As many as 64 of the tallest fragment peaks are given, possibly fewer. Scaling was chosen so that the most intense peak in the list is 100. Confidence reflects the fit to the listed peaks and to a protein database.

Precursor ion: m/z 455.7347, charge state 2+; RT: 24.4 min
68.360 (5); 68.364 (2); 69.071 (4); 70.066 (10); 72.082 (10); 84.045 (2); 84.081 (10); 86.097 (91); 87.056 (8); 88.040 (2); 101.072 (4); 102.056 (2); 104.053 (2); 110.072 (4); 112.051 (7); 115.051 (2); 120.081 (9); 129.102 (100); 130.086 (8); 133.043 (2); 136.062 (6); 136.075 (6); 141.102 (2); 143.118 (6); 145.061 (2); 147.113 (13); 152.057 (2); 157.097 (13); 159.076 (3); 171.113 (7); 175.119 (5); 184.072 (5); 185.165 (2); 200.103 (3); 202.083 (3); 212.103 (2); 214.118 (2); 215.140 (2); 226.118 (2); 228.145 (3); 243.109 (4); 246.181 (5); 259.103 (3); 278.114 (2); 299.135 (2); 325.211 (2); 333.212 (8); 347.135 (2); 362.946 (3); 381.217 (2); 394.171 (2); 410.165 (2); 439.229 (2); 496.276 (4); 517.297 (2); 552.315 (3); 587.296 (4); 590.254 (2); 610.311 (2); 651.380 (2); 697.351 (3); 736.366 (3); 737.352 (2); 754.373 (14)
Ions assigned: 147.11 y1 +K; 246.18 y2 +V; 333.21 y3 +S; 496.28 y4 +Y; 697.35 y6 +SN; 754.37 y7 +G; 157.10 b1 +[Carbamyl]-I; 214.12 b2 +G; 130.09 y1-NH3; 736.37 y7-H2O; 129.10 a1; 145.06 int GS; 184.07 int SN-H2O; 202.08 int SN; 259.10 int GSN; 278.11 int NY; 72.08 imm. V; 84.08 imm. K-NH3; 86.10 imm. L/I; 87.06 imm. N; 136.08 imm. Y
Assignment: [Carbamyl]-IGSNYSVK
Est. probability: 99%
Elemental formula: C39H63N11O14
Share of listed intensity explained: 69%
Cleavages seen: 6 of 7
Organism: Homo sapiens
Neutral mass: 909.455 Da
Order not fixed by the main ion series: S3-N4

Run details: Derived from Homo sapiens. Recorded for this sample: material: lung tissue; clinical group: lung squamous cell carcinoma tumor; method: label-free LC-MS/MS, Q Exactive, basic reversed-phase fractionation; fraction: bRPLC fraction 05. The peptides come from proteins digested with trypsin. Fragmentation technique: HCD.